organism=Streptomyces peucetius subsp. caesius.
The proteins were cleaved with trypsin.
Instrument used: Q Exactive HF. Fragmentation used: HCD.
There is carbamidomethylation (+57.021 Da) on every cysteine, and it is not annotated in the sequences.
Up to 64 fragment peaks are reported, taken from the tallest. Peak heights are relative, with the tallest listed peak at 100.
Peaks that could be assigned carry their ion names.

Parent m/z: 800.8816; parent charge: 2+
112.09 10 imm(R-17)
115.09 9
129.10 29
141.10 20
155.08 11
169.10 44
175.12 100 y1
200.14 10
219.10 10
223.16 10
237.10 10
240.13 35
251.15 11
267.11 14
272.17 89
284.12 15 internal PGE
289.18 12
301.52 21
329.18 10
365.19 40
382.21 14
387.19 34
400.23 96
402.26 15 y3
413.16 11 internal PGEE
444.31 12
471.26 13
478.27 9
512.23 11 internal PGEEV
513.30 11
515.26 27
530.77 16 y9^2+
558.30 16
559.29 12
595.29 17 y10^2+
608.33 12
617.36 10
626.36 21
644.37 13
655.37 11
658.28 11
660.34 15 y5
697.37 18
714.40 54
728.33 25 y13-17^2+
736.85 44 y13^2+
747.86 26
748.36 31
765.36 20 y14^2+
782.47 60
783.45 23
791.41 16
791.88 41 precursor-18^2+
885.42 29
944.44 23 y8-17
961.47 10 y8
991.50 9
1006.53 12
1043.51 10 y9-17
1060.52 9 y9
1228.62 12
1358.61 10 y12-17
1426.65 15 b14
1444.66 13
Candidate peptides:
#1 AGPGEEVTAEEEARR - near certain, 99%
PTMs: none
Formula: C64H105N21O27
Calculated mass: 1599.7489 Da
Explained intensity: 29%
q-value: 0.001
Measured neutral mass: 1599.749 Da
Stretches of unproven order: P3-E5, T8-E10, A13-R14